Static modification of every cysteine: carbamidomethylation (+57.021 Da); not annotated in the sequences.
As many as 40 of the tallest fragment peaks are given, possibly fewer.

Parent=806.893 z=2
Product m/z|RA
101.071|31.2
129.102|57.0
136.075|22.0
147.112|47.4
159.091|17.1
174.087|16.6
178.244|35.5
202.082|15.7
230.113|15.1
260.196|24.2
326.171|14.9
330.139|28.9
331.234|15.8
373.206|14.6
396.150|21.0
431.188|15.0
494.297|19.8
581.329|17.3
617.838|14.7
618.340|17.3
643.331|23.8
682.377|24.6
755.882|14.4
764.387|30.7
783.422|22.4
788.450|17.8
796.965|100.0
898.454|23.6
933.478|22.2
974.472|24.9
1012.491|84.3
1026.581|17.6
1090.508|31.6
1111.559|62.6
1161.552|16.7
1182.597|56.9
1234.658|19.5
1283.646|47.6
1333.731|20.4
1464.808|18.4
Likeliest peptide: NSQTAVNDTTSYAIK (99%)
Mods: none | Calculated mass: 1611.7740 Da | Backbone bonds with an ion: 13 of 14
Annotation:
mz,ion
101.071,imm Q
129.102,y1-H2O
136.075,imm Y
147.112,y1
174.087,a2
202.082,b2
230.113,int QT
260.196,y2
330.139,b3
331.234,y3
431.188,b4
494.297,y4
581.329,y5
682.377,y6
783.422,y7
898.454,y8
1012.491,y9
1111.559,y10
1182.597,y11
1283.646,y12

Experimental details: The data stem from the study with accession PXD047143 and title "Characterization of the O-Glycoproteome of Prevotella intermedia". The biological material was derived from Prevotella intermedia ATCC 25611 = DSM 20706. Conditions of this sample: strain: ATCC 25611. Proteolysis was carried out with trypsin. Mass spectrometer: Orbitrap Fusion Lumos.